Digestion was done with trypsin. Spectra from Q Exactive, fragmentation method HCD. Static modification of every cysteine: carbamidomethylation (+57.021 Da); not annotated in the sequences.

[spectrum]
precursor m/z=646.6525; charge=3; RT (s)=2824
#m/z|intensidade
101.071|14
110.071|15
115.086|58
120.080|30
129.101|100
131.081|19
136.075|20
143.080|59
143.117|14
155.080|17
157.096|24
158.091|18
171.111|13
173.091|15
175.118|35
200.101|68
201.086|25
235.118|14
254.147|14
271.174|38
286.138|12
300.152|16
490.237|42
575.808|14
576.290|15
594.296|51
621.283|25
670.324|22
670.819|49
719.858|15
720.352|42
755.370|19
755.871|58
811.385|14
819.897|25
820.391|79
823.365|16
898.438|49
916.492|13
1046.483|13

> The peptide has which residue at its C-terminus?
R (arginine).

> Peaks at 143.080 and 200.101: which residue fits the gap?
Observed 57.021, residue mass 57.021, matched to glycine (G).

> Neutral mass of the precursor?
The neutral mass is 1936.936 Da, from (m/z − 1.00728) × 3.

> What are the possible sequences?
AAGVEAVVFDRGGN[Deamidated]QYAGR - very strong, 98%

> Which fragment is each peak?
- 101.07: Q immonium
- 115.09: a2
- 120.08: F immonium
- 129.10: internal GV-CO
- 136.08: Y immonium
- 143.08: b2
- 143.12: internal AV-CO
- 157.10: internal GV
- 158.09: y1-NH3
- 171.11: internal AV
- 173.09: internal EA-CO
- 175.12: y1
- 200.10: b3
- 201.09: internal EA
- 286.14: internal GVE
- 300.15: internal VEA
- 490.24: y9^2+
- 594.30: y5
- 621.28: y11^2+
- 670.82: y12^2+
- 720.35: y13^2+
- 755.87: y14^2+
- 811.39: y15-H2O^2+
- 820.39: y15^2+
- 823.37: y8
- 898.44: y17^2+

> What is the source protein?
Large ribosomal subunit protein uL18 (rplR, P46788), residues 94 to 112.

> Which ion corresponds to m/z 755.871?
m/z 755.871: y14^2+, the last 14 residues (AVVFDRGGNQYAGR), charge 2+.